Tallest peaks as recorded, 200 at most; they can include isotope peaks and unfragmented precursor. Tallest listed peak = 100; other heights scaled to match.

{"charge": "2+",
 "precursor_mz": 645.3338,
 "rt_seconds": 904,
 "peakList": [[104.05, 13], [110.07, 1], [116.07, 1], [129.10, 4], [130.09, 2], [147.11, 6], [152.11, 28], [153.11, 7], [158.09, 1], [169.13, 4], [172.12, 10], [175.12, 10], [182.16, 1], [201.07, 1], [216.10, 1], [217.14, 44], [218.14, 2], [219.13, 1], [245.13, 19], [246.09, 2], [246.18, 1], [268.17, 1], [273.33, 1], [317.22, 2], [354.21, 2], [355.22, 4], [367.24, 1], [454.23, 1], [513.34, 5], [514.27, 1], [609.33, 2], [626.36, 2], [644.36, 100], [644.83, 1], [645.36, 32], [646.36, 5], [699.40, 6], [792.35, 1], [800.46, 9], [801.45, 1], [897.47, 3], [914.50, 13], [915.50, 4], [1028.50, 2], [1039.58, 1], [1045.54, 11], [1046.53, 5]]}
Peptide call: MLMNTGEK(+68.03)AVK
Match probability: 0.90
Modified residues: crotonylation on K8
Theoretical neutral mass: 1288.6519 Da
Mass error: +0.9 ppm
Explained intensity: 42%
Bonds covered: 8 of 10
Protein match: Glycerol kinase (glpK, P0A6F4)
Identified fragments:
immonium M: 104.05
y1-H2O: 129.10
y1-NH3: 130.09
y1: 147.11
internal NT: 216.10
a2: 217.14
a2 M+1: 218.14
b2: 245.13
internal MN: 246.09
y2: 246.18
internal K(+68.03)A: 268.17
y3: 317.22
internal K(+68.03)AV: 367.24
internal GEK(+68.03)A: 454.23
y4: 513.34
y9-H2O 2+: 514.27
y6: 699.40
y7: 800.46
y8-NH3: 897.47
y8: 914.50
y8 M+1: 915.50
y9-NH3: 1028.50
y9: 1045.54
y9 M+1: 1046.53

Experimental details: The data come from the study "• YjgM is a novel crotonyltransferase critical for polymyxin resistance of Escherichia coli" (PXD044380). The sample originates from Escherichia coli. The study asks whether lysine crotonylation occurs in Escherichia coli and how the crotonyltransferase YjgM affects polymyxin resistance through crotonylation of PmrA. Crotonylated peptides were enriched from whole-cell protein digests and analysed by LC-MS/MS. Only one wild-type run is deposited here. Experimental condition: material: whole-cell protein; genotype: wild type; extract: crotonyl-lysine peptide enrichment. The digest was prepared with trypsin. Acquisition details: instrument Q Exactive, fragmentation HCD.